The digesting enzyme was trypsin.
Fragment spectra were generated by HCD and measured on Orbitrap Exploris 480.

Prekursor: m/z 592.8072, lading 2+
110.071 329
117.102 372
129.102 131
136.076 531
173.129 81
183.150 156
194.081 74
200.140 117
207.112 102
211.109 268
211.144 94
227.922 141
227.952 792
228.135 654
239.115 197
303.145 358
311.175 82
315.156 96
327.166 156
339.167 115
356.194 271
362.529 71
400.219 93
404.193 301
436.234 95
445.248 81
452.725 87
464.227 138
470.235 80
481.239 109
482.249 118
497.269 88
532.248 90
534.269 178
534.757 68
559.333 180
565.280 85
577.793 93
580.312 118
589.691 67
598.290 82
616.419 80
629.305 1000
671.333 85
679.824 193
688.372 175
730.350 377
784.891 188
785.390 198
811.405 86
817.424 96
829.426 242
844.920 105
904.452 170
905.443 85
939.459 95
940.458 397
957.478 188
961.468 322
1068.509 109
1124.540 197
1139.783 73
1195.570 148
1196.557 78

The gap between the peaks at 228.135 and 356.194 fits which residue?
The spacing of 128.059 matches glutamine (Q), whose residue mass is 128.059.

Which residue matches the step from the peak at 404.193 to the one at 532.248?
They sit 128.055 apart, and that matches glutamine (Q) (residue mass 128.059).

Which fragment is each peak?
629.305 = y5; 228.135 = b2; 940.458 = y8-NH3; 730.350 = y6; 303.145 = y2; 110.071 = imm H; 404.193 = y3; 356.194 = b3; 211.109 = b2-NH3; 829.426 = y7; 239.115 = int(TH); 957.478 = y8; 534.269 = y9-H2O++; 327.166 = int(TPQ); 464.227 = int(PQTH); 200.140 = a2; 339.167 = b3-NH3; 1068.509 = y9-NH3; 315.156 = y5++; 532.248 = y4; 811.405 = y7-H2O; 470.235 = y8-H2O++; 534.757 = y9-NH3++

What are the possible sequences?
VQQVTPQTHF [0.99]

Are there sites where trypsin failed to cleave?
Zero.

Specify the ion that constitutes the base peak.
The annotation at m/z 629.305 is y5, which stands for the last 5 residues (PQTHF), charge 1+.

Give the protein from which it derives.
PITH domain-containing protein 1 (Pithd1, A0AAX6PF94, Heterocephalus glaber), residues 200 to 209 (not unique: other genes encoding it, 1).

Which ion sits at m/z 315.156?
You are looking at y5++ at m/z 315.156, which corresponds to the last 5 residues (PQTHF), charge 2+.